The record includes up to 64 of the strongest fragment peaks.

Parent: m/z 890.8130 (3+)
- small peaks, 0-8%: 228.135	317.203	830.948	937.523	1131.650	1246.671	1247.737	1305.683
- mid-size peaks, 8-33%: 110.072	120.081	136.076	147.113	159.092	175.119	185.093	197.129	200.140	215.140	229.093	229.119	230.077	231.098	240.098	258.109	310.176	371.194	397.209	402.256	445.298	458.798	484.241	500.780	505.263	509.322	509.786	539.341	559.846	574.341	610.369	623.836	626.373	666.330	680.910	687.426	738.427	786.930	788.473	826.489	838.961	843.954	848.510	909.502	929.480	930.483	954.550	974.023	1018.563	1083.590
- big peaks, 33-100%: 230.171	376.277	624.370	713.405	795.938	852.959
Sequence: SK(+229.16)ELTTEIDNNIEQISSYK(+229.16)
Reliability: 99%
Also possible: none
Formula: C110[13C]8H194N26[15N]2O41 | Precursor mass error: +0.2 ppm | Share of listed intensity explained: 37% | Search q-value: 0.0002 | Observed mass: 2669.417 Da | Order not fixed by the main ion series: S1-K2, T6-E7, N10-I12
Fragment matches:
imm Y	136.076
tag ion	230.171
IEQ internal	371.194
y(1)	376.277
b(2)	445.298
b(7)-18^2	500.780
b(7)^2	509.786
y(2)	539.341
b(3)	574.341
b(9)^2	623.836
y(3)	626.373
b(4)	687.426
y(4)	713.405
b(5)	788.473
y(5)	826.489
y(6)-17	937.523
y(6)	954.550
b(7)	1018.563
y(7)	1083.590
b(8)	1131.650
b(9)	1246.671

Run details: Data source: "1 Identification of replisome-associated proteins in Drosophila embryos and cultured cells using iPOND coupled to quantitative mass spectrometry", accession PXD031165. Species sampled: Drosophila melanogaster. Sample conditions: extract: iPOND streptavidin pull-down of EdU-labelled nascent chromatin; multiplexed conditions: EdU pulse and thymidine chase replicates. Proteolysis was carried out with trypsin. Ion dissociation was performed by HCD.